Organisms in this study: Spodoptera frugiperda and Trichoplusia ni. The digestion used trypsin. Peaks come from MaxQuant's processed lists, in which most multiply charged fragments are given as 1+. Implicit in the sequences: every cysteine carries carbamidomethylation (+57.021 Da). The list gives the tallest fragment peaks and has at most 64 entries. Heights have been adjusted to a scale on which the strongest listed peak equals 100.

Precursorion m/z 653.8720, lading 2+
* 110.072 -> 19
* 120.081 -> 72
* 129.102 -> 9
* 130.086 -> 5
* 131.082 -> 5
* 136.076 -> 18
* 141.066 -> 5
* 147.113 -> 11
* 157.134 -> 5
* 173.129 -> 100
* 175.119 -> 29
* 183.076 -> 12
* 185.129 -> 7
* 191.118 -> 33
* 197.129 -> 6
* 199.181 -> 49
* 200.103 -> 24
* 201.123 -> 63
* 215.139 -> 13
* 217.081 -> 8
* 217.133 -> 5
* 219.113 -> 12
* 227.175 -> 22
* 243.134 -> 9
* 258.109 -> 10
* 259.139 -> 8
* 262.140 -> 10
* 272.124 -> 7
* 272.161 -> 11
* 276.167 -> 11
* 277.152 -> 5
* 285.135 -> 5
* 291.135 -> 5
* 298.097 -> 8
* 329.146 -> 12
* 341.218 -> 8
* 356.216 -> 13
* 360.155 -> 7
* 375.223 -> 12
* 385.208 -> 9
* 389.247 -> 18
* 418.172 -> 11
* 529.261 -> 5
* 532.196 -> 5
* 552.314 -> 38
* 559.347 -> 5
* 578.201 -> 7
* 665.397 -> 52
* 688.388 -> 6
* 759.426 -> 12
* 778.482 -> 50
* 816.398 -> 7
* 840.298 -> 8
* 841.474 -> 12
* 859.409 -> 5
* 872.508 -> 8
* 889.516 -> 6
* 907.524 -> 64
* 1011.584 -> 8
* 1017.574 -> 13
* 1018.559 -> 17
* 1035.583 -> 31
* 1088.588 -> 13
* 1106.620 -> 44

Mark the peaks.
| m/z | ion |
|---|---|
| 173.129 | a2 |
| 907.524 | y7 |
| 201.123 | b2 |
| 665.397 | y5 |
| 778.482 | y6 |
| 199.181 | internal IL-CO |
| 1106.620 | y9 |
| 552.314 | y4 |
| 1035.583 | y8 |
| 175.119 | y1 |
| 200.103 | internal AQ |
| 227.175 | internal IL |
| 389.247 | y3 |
| 136.076 | imm Y |
| 1018.559 | y8-NH3 |
| 1017.574 | y8-H2O |
| 215.139 | internal IT |
| 356.216 | internal EIL |
| 329.146 | internal AQE |
| 272.161 | b3 |
| 276.167 | y2 |
| 258.109 | internal QE |
| 243.134 | internal EI |
| 259.139 | y2-NH3 |
| 185.129 | internal LA |
| 197.129 | internal IT-H2O |
| 889.516 | y7-H2O |
| 157.134 | internal LA-CO |
| 529.261 | b5 |
| 277.152 | internal LY |

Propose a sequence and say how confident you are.
SLAQEILYITR, very strong

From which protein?
Transcription initiation factor IIE subunit beta (LOC118265221, A0A2H1V2R2, Spodoptera frugiperda), residues 181 to 191 (other genes whose proteins hold it: 1).